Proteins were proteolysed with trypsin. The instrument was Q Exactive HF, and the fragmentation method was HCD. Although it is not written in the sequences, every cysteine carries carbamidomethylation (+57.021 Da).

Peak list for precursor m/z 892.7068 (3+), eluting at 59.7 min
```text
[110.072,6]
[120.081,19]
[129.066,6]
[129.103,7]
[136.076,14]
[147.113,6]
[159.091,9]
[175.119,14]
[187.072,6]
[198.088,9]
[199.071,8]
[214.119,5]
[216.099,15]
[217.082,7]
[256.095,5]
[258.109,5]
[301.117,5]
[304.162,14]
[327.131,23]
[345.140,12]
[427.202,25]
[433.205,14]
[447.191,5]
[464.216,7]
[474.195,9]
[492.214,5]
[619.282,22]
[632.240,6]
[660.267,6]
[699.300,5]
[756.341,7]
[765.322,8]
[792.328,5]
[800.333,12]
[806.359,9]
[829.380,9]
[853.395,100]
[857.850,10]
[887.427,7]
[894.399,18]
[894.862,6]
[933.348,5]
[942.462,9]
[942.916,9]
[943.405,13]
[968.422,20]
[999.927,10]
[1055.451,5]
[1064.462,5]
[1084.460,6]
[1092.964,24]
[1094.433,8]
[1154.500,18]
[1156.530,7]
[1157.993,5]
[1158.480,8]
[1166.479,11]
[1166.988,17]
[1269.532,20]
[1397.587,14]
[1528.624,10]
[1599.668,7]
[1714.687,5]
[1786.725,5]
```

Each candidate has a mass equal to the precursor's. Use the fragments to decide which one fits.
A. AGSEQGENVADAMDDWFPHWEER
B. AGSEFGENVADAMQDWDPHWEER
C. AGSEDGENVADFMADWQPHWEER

AGSEFGENVADAMQDWDPHWEER (B). For the b and y ions, the match counts are 12 for A, 27 for B and 11 for C.

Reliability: confident, 99%
Fragment assignments: 853.395 is y6, 427.202 is y6++, 1092.964 is y18++, 327.131 is b4-H2O, 619.282 is y4, 1269.532 is y9, 968.422 is y7, 120.081 is F immonium, 1154.500 is y8, 1166.988 is y19++ M+1, 216.099 is b3, 433.205 is y3, 304.162 is y2, 175.119 is y1, 1397.587 is y10, 345.140 is b4, 800.333 is y12++, 1166.479 is y19++, 999.927 is y16++, 1528.624 is y11, 857.850 is y13++, 159.091 is W immonium, 198.088 is b3-H2O, 474.195 is b5-H2O, 942.916 is y15++, 199.071 is internal-SE-H2O, 464.216 is a5, 1599.668 is y12, 756.341 is y5, 217.082 is internal-SE, 129.066 is b2, 187.072 is internal-GE, 1084.460 is y18-NH3++, 660.267 is b7-H2O, 110.072 is H immonium, 1714.687 is y13, 1157.993 is y19-NH3++, 301.117 is internal-GEN, 1055.451 is y17-H2O++, 792.328 is b8, 214.119 is internal-NV, 1064.462 is y17++, 492.214 is b5, 258.109 is internal-ADA, 699.300 is y10++